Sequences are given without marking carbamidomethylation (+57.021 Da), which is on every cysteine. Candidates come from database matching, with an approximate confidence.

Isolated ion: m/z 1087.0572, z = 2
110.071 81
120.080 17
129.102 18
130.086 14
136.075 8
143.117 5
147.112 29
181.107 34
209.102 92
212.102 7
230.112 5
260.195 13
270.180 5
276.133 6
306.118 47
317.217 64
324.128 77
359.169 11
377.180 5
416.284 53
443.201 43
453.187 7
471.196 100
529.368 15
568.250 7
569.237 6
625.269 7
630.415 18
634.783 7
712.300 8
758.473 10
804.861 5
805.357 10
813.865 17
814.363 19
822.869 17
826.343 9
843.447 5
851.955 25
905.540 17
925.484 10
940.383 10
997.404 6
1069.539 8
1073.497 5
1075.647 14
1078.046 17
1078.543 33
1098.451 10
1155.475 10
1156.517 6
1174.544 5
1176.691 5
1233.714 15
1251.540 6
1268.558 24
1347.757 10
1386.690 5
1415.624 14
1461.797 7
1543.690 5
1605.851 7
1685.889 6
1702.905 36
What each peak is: 147.112 (y1 +K), 260.195 (y2 +L), 317.217 (y3 +G), 416.284 (y4 +V), 529.368 (y5 +I), 630.415 (y6 +T), 758.473 (y7 +Q), 905.540 (y8 +F), 1075.647 (y10 +GL), 1176.691 (y11 +T), 1233.714 (y12 +G), 1347.757 (y13 +N), 1461.797 (y14 +N), 1605.851 (y16 +GS), 1702.905 (y17 +P), 851.955 (y17^2), 925.484 (y18^2 +F), 209.102 (b2 +HA), 324.128 (b3 +D), 471.196 (b4 +F), 568.250 (b5 +P), 625.269 (b6 +G), 712.300 (b7 +S), 826.343 (b8 +N), 940.383 (b9 +N), 997.404 (b10 +G), 1098.451 (b11 +T), 1155.475 (b12 +G), 1268.558 (b13 +L), 634.783 (b13^2), 1415.624 (b14 +F), 1543.690 (b15 +Q), 822.869 (b16^2 +T), 129.102 (y1-H2O), 130.086 (y1-NH3), 1685.889 (y17-NH3), 843.447 (y17-NH3^2), 306.118 (b3-H2O), 453.187 (b4-H2O), 569.237 (b12-H2O^2), 1251.540 (b13-NH3), 813.865 (b16-H2O^2), 814.363 (b16-NH3^2), 181.107 (a2), 443.201 (a4), 1078.046 (precursor-H2O^2), 1078.543 (precursor-NH3^2), 212.102 (internal QT-H2O), 230.112 (internal QT), 270.180 (internal IVG), 276.133 (internal FQ), 359.169 (internal FQT-H2O), 377.180 (internal FQT), 110.071 (H immonium), 120.080 (F immonium)
Candidates, best first:
  HADFPGSNNGTGLFQTIVGLK: 0.99
Modifications: none | Theoretical neutral mass: 2172.0964 Da | Precursor error: +1.6 ppm | Explained intensity: 95% | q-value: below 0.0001

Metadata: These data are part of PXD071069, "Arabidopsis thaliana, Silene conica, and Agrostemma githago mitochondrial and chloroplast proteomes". Recorded for this sample: organism: Arabidopsis thaliana; strain: Col-0; material: purified chloroplasts from rosette leaves; time: about 9 weeks after sowing; medium: potting mix, short day (10 h light); extract: PreOmics iST lysis, S-trap tryptic digest. Proteolytic enzyme: trypsin. The spectra come from Q Exactive HF, and fragmentation was by HCD.